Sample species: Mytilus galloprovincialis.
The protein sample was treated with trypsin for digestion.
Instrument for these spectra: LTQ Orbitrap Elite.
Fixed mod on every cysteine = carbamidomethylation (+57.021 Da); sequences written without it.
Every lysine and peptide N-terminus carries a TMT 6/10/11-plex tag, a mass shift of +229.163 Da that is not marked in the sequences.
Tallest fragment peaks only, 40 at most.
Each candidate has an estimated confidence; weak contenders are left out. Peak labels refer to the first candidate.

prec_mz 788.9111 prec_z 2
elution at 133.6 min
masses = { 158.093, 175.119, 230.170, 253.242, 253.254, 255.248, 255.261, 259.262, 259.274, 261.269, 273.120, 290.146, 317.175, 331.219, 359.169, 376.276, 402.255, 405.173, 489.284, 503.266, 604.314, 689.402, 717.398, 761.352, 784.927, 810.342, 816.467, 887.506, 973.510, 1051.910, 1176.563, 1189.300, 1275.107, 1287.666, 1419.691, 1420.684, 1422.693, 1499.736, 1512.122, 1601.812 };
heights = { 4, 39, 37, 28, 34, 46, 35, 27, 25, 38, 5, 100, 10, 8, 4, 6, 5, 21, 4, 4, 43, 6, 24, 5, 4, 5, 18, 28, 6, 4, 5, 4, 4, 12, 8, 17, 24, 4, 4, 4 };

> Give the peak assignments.
175.119 y1+ +R
290.146 y2+ +D
405.173 y3+ +N[Deamidated]
761.352 y6+ +AWV
973.510 y8+ +IV
331.219 b1+ +T
402.255 b2+ +A
489.284 b3+ +S
604.314 b4+ +D
717.398 b5+ +I
816.467 b6+ +V
887.506 b7+ +A
158.093 y1-NH3+
273.120 y2-NH3+
689.402 a5+
230.170 cleaved tag

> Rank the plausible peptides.
TASDIVAWVN[Deamidated]DR
Match confidence: high, 99%
Runners-up: none

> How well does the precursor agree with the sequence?
Compared with the calculated m/z (788.9121), the error amounts to -1.2 ppm.

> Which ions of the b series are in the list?
b1, b2, b3, b4, b5, b6 and b7.